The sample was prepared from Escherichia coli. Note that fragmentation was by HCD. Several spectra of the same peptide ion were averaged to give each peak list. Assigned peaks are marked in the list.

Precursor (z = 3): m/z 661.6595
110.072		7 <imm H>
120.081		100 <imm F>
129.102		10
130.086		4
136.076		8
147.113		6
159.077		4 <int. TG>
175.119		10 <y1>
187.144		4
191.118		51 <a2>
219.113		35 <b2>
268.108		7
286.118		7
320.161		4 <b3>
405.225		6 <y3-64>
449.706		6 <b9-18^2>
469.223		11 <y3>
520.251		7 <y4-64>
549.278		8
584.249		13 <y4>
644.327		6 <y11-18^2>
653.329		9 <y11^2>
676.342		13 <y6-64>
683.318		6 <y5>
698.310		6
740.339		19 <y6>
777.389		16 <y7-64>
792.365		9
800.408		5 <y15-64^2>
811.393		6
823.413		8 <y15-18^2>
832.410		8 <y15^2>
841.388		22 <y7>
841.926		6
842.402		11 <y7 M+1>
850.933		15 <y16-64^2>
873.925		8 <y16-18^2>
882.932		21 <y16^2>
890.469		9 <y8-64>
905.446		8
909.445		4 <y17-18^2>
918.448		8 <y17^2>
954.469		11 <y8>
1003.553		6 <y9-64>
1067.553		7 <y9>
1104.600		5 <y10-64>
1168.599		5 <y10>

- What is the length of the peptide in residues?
  It has 18 residues.

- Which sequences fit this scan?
  * FATGSVDHTLLTGVDFM(ox)R (prob. 99%)

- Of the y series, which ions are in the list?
  y1, y3, y4, y5, y6, y7, y8, y9, y10, y11, y15, y16 and y17.